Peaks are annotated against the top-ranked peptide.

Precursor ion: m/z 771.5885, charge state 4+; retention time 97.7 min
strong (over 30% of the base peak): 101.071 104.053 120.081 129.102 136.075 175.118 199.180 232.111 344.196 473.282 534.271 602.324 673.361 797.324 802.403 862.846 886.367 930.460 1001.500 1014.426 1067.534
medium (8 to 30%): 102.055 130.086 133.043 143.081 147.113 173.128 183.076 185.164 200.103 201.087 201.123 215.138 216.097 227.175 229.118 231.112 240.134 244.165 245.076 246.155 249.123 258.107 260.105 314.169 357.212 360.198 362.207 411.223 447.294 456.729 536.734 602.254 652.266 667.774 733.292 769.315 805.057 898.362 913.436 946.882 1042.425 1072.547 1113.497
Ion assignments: 101.07 is Imm-Q, 102.06 is Imm-E, 104.05 is Imm-M, 175.12 is y1, 246.16 is y2, 260.11 is int(MAG), 314.17 is int(AEI), 360.20 is y3, 456.73 is y8-H2O²⁺, 473.28 is y4, 536.73 is b9²⁺, 602.25 is b10²⁺, 602.32 is y5, 667.77 is b11²⁺, 673.36 is y6, 733.29 is b12²⁺, 797.32 is b14²⁺, 802.40 is y7, 862.85 is b15²⁺, 898.36 is b16²⁺, 913.44 is y8-NH3, 930.46 is y8, 1001.50 is y9
Call: RKQDDADQDMMMAGMASQ(+0.98)AAQEAEINAR (prob. 65%); RKQDDADQDMMMAGMASQAAQEAEINAR as its M+1 isotope (prob. 35%)
Protein: Laminin subunit gamma-1 (LAMC1, P11047)
Residues: 1477-1504

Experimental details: Sample organism: Homo sapiens. Experimental condition: method: strong cation exchange fractionation; extract: strong cation exchange peptide fraction; fraction: SCX fraction 5. The enzyme used for digestion was trypsin. Fragmentation by HCD.